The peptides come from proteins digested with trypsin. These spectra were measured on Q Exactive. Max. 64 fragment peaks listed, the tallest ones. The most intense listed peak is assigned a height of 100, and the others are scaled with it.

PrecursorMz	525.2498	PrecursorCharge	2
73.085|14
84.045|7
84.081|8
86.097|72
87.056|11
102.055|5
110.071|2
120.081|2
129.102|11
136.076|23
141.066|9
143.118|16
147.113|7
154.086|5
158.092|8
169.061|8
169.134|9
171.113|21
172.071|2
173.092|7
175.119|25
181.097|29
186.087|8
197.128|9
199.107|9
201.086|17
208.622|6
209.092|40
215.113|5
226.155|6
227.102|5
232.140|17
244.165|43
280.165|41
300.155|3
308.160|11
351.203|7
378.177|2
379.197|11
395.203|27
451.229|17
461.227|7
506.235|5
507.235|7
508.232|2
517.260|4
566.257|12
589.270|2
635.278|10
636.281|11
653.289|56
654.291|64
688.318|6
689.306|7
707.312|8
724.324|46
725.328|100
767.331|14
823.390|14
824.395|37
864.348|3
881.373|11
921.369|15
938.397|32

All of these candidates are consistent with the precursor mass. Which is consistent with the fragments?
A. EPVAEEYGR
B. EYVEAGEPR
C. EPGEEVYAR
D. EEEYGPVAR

A, EPVAEEYGR. Number of matched b and y ions: 7 for A, 2 for B, 3 for C and 1 for D.

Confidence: 99%
Identified fragments: 84.045 (Imm-E-H2O) | 102.055 (a1+) | 136.076 (Imm-Y) | 158.092 (y1-NH3+) | 175.119 (y1+) | 199.107 (a2+) | 209.092 (b2-H2O+) | 215.113 (y2-NH3+) | 227.102 (b2+) | 232.140 (y2+) | 300.155 (int. VAE) | 308.160 (b3-H2O+) | 378.177 (y3-NH3+) | 379.197 (b4-H2O+) | 395.203 (y3+) | 506.235 (y4-H2O+) | 635.278 (y5-H2O+) | 653.289 (y5+) | 724.324 (y6+) | 823.390 (y7+)